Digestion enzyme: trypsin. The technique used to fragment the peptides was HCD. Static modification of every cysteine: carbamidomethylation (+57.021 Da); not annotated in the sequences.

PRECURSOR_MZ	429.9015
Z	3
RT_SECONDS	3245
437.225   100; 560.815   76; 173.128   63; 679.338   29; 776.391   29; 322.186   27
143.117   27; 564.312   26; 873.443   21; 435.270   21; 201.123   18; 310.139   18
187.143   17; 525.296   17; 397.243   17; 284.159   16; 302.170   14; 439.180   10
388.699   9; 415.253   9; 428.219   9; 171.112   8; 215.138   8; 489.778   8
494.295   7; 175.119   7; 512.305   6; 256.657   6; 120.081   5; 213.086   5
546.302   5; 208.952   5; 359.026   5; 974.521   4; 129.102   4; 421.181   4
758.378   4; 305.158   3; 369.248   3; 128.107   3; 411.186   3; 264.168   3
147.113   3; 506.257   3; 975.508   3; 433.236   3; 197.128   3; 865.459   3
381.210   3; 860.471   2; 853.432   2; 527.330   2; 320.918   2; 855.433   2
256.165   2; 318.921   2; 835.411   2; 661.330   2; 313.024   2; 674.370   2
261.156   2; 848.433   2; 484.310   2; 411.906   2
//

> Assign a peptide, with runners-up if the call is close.
SITLPPDEIFR
Confidence: 0.99

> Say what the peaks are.
175.119 -> y1; 322.186 -> y2; 435.270 -> y3; 564.312 -> y4; 679.338 -> y5; 776.391 -> y6; 388.699 -> y6++; 873.443 -> y7; 437.225 -> y7++; 201.123 -> b2; 302.170 -> b3; 415.253 -> b4; 512.305 -> b5; 853.432 -> b8; 305.158 -> y2-NH3; 546.302 -> y4-H2O; 661.330 -> y5-H2O; 758.378 -> y6-H2O; 855.433 -> y7-H2O; 428.219 -> y7-H2O++; 284.159 -> b3-H2O; 397.243 -> b4-H2O; 494.295 -> b5-H2O; 835.411 -> b8-H2O; 173.128 -> a2; 484.310 -> a5; 187.143 -> internal IT-CO; 197.128 -> internal IT-H2O; 213.086 -> internal PD; 215.138 -> internal IT; 310.139 -> internal PPD; 439.180 -> internal PPDE; 120.081 -> F immonium

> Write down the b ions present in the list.
b2, b3, b4, b5 and b8.

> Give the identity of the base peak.
The ion y7++ accounts for m/z 437.225: the last 7 residues (PPDEIFR), charge 2+.